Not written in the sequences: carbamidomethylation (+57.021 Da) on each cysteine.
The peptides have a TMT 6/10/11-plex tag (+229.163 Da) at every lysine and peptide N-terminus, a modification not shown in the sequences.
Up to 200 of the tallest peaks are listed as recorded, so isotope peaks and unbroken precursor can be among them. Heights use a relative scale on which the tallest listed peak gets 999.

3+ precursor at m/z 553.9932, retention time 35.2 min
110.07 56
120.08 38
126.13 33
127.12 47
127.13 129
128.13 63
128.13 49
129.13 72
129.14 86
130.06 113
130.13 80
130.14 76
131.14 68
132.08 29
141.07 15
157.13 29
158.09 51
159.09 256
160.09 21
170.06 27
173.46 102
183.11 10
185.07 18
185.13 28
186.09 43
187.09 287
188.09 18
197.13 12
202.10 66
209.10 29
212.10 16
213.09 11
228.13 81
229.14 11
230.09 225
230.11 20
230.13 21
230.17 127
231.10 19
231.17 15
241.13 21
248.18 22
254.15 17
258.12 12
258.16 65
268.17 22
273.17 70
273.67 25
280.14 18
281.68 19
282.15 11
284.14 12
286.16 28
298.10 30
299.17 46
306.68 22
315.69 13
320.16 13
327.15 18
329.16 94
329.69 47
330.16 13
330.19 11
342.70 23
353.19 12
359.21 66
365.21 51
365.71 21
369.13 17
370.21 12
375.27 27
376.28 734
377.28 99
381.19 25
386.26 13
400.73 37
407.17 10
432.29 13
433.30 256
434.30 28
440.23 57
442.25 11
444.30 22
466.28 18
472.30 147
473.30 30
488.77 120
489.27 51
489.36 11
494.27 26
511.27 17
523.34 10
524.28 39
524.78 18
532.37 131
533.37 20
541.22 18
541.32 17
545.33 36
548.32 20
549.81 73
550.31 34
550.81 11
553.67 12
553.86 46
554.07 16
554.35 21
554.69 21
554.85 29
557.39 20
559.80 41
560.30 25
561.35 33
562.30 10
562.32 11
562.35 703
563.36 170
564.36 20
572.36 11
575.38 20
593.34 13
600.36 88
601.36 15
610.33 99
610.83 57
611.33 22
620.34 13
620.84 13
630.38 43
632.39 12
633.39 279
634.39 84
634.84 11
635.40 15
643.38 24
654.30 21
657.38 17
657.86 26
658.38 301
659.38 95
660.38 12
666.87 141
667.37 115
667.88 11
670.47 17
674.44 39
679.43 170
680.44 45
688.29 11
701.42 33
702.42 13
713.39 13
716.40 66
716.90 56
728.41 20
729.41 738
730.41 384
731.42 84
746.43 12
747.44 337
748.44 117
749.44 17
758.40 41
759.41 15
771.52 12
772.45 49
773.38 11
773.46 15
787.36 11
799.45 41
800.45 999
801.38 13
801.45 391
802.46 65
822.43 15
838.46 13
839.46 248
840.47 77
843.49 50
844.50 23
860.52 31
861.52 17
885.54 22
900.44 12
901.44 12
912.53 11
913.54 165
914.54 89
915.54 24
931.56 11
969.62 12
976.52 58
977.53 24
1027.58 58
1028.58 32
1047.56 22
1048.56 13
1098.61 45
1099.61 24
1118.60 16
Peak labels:
376.28	y1
562.35	y2
281.68	y2 2+
633.39	y3
747.44	y4
860.52	y5
931.56	y6
466.28	y6 2+
359.21	b1
472.30	b2
658.38	b3
729.41	b4
800.45	b5
913.54	b6
1027.58	b7
1098.61	b8
545.33	y2-NH3
273.17	y2-NH3 2+
843.49	y5-NH3
444.30	a2
630.38	a3
701.42	a4
772.45	a5
885.54	a6
157.13	int AL-CO
158.09	int NA-CO
185.13	int AL
186.09	int NA
228.13	int LN
230.13	int WA-CO
258.12	int WA
299.17	int ALN
329.16	int WAA
370.21	int AALN
442.25	int LWAA
159.09	imm. W
230.17	tag ion
126.13	reporter
127.12	reporter
127.13	reporter
128.13	reporter
128.13	reporter
129.13	reporter
129.14	reporter
130.13	reporter
130.14	reporter
131.14	reporter
160.09	imm. W iso1
229.14	int LN iso1
231.17	tag ion iso1
273.67	y2-NH3 2+ iso1
330.16	int WAA iso1
377.28	y1 iso1
473.30	b2 iso1
563.36	y2 iso1
564.36	y2 iso2
634.39	y3 iso1
635.40	y3 iso2
659.38	b3 iso1
660.38	b3 iso2
702.42	a4 iso1
730.41	b4 iso1
731.42	b4 iso2
748.44	y4 iso1
749.44	y4 iso2
773.46	a5 iso1
801.45	b5 iso1
802.46	b5 iso2
844.50	y5-NH3 iso1
861.52	y5 iso1
914.54	b6 iso1
915.54	b6 iso2
1028.58	b7 iso1
1099.61	b8 iso1
Ranked matches:
#1 ELWAALNAWK, probability 99%
PTMs: only the fixed ones
Molecular formula: C74[13C]8H124N16[15N]2O18
Monoisotopic mass: 1658.9550 Da
Explained intensity: 63%
Protein: Grancalcin (GCA, P28676)
Observed mass: 1658.958 Da
Order not fixed by the main ion series: none

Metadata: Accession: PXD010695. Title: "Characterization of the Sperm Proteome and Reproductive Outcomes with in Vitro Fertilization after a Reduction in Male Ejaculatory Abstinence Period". Taxonomy: Homo sapiens. Recorded for this sample: material: sperm from semen; clinical group: normal. Protein cleavage by trypsin. Mass spectrometer: Orbitrap Fusion. Fragmentation method: HCD.